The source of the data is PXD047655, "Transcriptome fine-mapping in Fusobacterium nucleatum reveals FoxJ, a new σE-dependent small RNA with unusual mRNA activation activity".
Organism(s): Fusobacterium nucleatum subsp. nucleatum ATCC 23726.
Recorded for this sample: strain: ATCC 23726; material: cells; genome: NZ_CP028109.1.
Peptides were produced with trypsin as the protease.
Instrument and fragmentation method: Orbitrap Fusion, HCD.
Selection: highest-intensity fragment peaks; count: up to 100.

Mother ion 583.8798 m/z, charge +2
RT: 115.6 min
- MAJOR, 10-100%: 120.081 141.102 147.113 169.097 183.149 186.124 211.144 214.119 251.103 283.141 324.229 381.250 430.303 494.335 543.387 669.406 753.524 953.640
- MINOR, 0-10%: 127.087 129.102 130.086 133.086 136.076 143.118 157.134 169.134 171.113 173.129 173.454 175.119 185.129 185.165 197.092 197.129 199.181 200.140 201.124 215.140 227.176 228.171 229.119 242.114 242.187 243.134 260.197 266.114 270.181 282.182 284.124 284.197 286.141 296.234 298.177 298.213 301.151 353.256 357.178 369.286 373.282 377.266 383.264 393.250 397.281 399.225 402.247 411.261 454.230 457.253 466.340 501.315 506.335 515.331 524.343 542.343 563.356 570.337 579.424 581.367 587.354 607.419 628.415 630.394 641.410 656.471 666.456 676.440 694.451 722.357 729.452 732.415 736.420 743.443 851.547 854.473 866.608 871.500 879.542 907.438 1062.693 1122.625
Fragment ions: y1 at 147.113 | y2 at 260.197 | y3 at 373.282 | y4 at 430.303 | y5 at 543.387 | y6 at 656.471 | y7 at 753.524 | y7 2+ at 377.266 | y8 at 866.608 | y9 at 953.640 | b2 at 214.119 | b3 at 301.151 | y1-H2O at 129.102 | y1-NH3 at 130.086 | y2-H2O at 242.187 | b2-NH3 at 197.092 | b3-H2O at 283.141 | b3-NH3 at 284.124 | a2 at 186.124 | int. IG-CO at 143.118 | int. IG at 171.113 | int. SL-CO at 173.129 | int. LP-CO at 183.149 | int. II-CO at 199.181 | int. SL at 201.124 | int. LP at 211.144 | int. II at 227.176 | int. IIG at 284.197 | int. SLP at 298.177 | int. LPI at 324.229 | int. PIIG at 381.250 | int. IIGI at 397.281 | int. SLPI at 411.261 | int. PIIGI at 494.335 | int. PIIGII at 607.419
What it could be:
#1 NVSLPIIGIIK	very strong, 99%
Calculated monoisotopic mass: 1165.7434 Da
Matched intensity: 64%
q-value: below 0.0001
Taxon: Fusobacterium nucleatum
Observed mass: 1165.745 Da
Order not fixed by the main ion series: N1-V2